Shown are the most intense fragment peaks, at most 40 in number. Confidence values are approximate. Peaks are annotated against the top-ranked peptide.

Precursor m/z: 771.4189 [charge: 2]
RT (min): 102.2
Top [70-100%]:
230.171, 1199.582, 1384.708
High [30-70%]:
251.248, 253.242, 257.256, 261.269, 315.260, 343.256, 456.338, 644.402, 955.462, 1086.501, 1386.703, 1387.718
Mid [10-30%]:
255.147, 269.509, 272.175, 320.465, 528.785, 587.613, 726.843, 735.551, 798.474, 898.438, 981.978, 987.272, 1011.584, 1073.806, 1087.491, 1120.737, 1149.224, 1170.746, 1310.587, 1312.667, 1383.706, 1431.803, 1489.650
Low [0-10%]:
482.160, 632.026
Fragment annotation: tag ion (230.171) | y2-17 (255.147) | y2 (272.175) | a1 (315.260) | b1 (343.256) | b2 (456.338) | b4 (644.402) | b6 (798.474) | y9 (898.438) | y10 (955.462) | y11 (1086.501) | y12 (1199.582)
Best match: (+229.16)-LLMGPGPSNSSPR (99%)
Mods: a TMT 6/10/11-plex tag on the N-terminus
Chemical formula: C63[13C]4H113N18[15N]O20S
Calculated mass: 1540.8235 Da
Bonds covered: 6 of 12
Precursor neutral mass: 1540.823 Da
Residues the ladder does not order: P5-G6, P7-S11, P12-R13

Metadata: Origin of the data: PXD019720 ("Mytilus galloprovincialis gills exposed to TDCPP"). The biological material was derived from Mytilus galloprovincialis. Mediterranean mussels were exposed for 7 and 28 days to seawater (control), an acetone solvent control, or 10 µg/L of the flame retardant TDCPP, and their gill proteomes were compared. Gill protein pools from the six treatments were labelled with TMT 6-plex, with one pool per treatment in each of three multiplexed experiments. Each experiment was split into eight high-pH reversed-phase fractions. Recorded for this sample: run type: fraction series; material: gills; mixed conditions: control, solvent control (acetone) and TDCPP 10 µg/L at 7 and 28 days; extract: high pH reversed-phase peptide fraction; fraction: fraction 8. Digestion protease: trypsin. Recorded on LTQ Orbitrap Elite.